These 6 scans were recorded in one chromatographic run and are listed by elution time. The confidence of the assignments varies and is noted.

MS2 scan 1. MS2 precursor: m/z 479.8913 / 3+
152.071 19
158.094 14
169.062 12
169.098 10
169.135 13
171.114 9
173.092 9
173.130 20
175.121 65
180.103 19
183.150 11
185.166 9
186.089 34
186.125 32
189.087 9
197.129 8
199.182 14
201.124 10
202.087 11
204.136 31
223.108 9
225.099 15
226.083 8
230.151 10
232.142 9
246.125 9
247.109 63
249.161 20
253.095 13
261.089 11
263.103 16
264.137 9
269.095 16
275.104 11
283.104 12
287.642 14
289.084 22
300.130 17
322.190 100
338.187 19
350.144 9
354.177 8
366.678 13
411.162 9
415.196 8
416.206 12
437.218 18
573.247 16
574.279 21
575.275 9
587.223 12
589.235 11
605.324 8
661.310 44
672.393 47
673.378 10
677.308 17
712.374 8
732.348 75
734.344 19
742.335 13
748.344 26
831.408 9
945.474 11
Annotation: -
First choice: no reliable match

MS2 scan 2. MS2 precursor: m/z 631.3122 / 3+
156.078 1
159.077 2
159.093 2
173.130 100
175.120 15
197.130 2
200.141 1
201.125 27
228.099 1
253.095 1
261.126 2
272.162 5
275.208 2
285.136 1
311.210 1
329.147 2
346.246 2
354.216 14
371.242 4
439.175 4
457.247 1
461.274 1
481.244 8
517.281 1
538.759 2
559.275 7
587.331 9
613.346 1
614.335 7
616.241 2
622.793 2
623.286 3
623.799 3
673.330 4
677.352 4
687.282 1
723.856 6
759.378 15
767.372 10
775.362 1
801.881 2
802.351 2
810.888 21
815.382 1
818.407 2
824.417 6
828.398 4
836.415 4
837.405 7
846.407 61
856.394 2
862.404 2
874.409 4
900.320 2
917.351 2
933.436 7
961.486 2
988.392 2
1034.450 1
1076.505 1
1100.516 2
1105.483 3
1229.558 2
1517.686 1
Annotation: 175.120 y1 +R | 587.331 y5 | 759.378 y7 +GD | 874.409 y8 +N[Deamidated] | 559.275 y10^2 +SR | 623.799 y11^2 +E | 673.330 y12^2 +V | 723.856 y13^2 +T | 767.372 y14^2 +S | 810.888 y15^2 +S | 846.407 y16^2 +A | 201.125 b2 +SI | 272.162 b3 +A | 856.394 y8-18 | 1100.516 y10-17 | 1229.558 y11-17 | 801.881 y15-18^2 | 837.405 y16-18^2 | 815.382 b16-17^2 | 173.130 a2 | 159.077 internal AS
First choice: SIASSTVESRN[Deamidated]GDNNIAR [almost certain, 99%]
Modifications: deamidation on N11
Chemical formula: C74H126N26O32
Calculated mass: 1890.9031 Da
Error: +6.1 ppm

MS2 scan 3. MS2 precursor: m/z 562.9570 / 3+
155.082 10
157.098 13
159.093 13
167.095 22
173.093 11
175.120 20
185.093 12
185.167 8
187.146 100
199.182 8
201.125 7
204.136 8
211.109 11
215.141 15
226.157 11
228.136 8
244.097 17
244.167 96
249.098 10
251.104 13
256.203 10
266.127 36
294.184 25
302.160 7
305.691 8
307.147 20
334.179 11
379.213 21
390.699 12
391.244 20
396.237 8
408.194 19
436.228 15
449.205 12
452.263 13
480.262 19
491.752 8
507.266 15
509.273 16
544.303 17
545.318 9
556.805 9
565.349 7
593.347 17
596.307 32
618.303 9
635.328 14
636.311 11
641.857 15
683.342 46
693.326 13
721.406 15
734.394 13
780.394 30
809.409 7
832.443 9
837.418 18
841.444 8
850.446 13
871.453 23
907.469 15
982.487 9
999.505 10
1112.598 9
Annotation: 294.184 y2 +FK | 509.273 y5 +GSA | 596.307 y6 +S | 683.342 y7 +S | 780.394 y8 +P | 390.699 y8^2 | 837.418 y9 +G | 215.141 b2 +TL | 480.262 b4 +AH[Carbamidomethyl] | 593.347 b5 +L | 721.406 b6 +Q | 850.446 b7 +E | 907.469 b8 +G | 618.303 b12^2 | 832.443 b7-18 | 187.146 a2 | 452.263 a4 | 565.349 a5 | 379.213 internal LAH[Carbamidomethyl]
First choice: TLAH[Carbamidomethyl]LQEGPSSGSAFK [more likely than not, 70%]; alternatively none of these [less likely, 30%]

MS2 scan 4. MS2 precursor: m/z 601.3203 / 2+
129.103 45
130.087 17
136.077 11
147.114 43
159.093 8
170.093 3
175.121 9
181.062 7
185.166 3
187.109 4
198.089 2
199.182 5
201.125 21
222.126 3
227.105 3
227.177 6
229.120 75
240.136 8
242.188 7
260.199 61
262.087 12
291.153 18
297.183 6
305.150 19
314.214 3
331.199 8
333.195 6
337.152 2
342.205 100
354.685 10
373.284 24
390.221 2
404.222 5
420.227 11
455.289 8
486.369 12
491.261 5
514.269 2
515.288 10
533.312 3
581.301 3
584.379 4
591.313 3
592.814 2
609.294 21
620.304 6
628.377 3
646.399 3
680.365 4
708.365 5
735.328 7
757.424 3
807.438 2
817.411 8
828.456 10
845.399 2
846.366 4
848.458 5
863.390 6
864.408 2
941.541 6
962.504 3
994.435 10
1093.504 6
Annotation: 147.114 y1 +K | 333.195 y2 +W | 420.227 y3 +S | 533.312 y4 +I | 646.399 y5 +L | 848.458 y7 +SD | 962.504 y8 +N | 240.136 b2 +[Glu->pyro-Glu]-EK | 129.103 y1-18 | 130.087 y1-17 | 222.126 b2-18 | 337.152 b3-17 | 159.093 W immonium
First choice: [Glu->pyro-Glu]-EKNSDLISWK [more likely than not, 70%]; alternatively none of these [less likely, 30%]

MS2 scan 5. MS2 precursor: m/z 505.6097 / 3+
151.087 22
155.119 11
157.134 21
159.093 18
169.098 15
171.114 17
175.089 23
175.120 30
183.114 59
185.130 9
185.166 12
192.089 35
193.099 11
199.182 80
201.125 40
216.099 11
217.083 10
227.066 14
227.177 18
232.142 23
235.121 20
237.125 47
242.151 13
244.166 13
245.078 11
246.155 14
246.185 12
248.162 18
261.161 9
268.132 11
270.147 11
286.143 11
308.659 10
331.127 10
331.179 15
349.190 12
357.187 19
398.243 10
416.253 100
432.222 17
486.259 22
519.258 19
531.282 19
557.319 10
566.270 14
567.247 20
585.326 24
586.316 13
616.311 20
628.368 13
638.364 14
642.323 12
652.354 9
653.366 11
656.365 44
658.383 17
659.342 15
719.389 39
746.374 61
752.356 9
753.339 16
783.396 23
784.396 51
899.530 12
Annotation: 248.162 y2 +TK | 416.253 y4 +PA | 531.282 y5 +D | 659.342 y6 +Q | 746.374 y7 +S | 171.114 b1 +[Acetyl]-K | 286.143 b2 +D | 486.259 b4 +SL | 585.326 b5 +V | 656.365 b6 +A | 398.243 y4-18 | 268.132 b2-18 | 235.121 b4-17^2 | 628.368 a6 | 270.147 internal PAT | 331.127 internal SQD
First choice: [Acetyl]-KDSLVAISQDPATK [more likely than not, 80%]; alternatively K[Acetyl]DSLVAISQDPATK [less likely, 5%]
Too few site-determining ions to place the modification firmly.

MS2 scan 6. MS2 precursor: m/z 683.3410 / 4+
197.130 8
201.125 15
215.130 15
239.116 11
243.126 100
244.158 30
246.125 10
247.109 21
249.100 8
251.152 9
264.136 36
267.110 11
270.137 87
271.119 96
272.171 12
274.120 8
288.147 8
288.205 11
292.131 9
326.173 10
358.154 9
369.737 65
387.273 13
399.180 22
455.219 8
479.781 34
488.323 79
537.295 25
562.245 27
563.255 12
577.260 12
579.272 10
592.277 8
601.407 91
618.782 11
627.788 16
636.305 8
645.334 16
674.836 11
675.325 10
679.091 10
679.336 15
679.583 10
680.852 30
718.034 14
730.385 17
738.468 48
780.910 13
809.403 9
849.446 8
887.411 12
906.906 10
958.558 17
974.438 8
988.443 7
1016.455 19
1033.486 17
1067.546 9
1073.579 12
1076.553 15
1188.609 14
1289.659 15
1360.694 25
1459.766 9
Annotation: -
First choice: no peptide assigned

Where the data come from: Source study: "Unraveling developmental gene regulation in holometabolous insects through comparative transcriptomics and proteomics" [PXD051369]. The sample under study is from Bombyx mori. The sample: material: whole animal; time: egg, freshly laid (white); stage: egg. Proteins were subjected to digestion with trypsin. Fragment spectra were generated by HCD and measured on Orbitrap Exploris 480.